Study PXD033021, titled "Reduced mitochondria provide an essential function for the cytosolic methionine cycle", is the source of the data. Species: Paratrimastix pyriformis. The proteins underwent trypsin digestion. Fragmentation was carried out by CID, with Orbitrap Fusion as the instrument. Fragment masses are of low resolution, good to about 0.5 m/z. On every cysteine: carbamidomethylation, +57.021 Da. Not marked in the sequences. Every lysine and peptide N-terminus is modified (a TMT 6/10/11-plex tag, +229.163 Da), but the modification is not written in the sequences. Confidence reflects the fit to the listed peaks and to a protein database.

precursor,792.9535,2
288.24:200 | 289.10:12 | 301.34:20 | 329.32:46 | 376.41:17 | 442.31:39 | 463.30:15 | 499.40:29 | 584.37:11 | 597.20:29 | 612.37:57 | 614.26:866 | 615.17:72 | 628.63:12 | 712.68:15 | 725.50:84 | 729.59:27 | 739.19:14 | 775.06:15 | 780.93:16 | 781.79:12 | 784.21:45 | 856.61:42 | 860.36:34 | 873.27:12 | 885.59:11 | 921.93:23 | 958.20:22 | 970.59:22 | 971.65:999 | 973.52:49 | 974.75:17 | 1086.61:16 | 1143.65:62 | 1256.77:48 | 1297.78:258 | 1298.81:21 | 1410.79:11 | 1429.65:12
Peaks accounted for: y2 +IR = 288.24 | y5 +PND = 614.26 | y6 +D = 729.59 | y7 +M = 860.36 | y8 +L = 973.52 | y10 +GL = 1143.65 | y11 +L = 1256.77 | b1 +V = 329.32 | b2 +L = 442.31 | b3 +G = 499.40 | b4 +L = 612.37 | b5 +L = 725.50 | b6 +M = 856.61 | b7 +D = 971.65 | b10 +PND = 1297.78 | b11 +I = 1410.79 | a1 = 301.34 | p-H2O++ = 784.21 | y5 M+1 = 615.17 | b10 M+1 = 1298.81
Peptide call: VLGLLMDPNDIR
Est. probability: 0.99
Other candidates: none found
Theoretical neutral mass: 1583.8908 Da
Precursor error: +1.0 ppm
Cleavages seen: 9 of 11
Source protein: DNA-directed RNA polymerase II subunit RPB7 (PAPYR_3274, A0ABQ8UN72)
Protein positions: 146-157